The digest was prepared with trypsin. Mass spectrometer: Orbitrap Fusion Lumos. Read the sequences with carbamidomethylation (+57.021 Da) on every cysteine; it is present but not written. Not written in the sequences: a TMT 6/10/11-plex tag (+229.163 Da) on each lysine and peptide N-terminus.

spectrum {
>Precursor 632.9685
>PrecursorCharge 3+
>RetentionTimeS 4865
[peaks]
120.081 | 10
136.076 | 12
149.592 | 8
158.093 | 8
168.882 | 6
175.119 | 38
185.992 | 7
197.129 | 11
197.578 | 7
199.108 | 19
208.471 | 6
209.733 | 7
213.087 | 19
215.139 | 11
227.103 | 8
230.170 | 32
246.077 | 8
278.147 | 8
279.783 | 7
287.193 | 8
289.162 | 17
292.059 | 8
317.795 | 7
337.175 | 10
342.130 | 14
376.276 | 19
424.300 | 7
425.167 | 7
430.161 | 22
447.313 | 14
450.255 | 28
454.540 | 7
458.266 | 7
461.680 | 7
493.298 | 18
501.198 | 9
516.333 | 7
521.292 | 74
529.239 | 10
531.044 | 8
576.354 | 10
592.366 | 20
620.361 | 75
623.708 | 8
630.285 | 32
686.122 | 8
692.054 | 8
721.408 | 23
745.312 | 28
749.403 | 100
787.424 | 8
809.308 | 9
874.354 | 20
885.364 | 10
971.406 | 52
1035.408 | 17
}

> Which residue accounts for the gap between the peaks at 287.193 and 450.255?
The spacing of 163.062 matches tyrosine (Y), whose residue mass is 163.063.

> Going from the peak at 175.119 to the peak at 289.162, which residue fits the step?
The observed gap, 114.043, agrees with the residue mass of asparagine (N), 114.043.

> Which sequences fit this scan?
GYAVELPEDM[+15.9949]EENR (99%)

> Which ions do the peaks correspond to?
136.08  immonium Y
158.09  y1-NH3
175.12  y1
199.11  internal-PE-CO
227.10  internal-PE
230.17  intact tag
287.19  b1
289.16  y2
342.13  internal-PED
450.26  b2
493.30  a3
521.29  b3
529.24  y4-H2O
592.37  a4
620.36  b4
630.29  y5-CH4SO
721.41  a5
745.31  y6-CH4SO
749.40  b5
809.31  y6
874.35  y7-CH4SO
971.41  y8-CH4SO
1035.41  y8

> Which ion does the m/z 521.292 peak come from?
What appears at m/z 521.292 is b3, namely the first 3 residues (GYA), charge 1+.

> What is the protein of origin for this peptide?
Tudor and KH domain-containing protein (Tdrkh, Q80VL1), residues 490 to 503.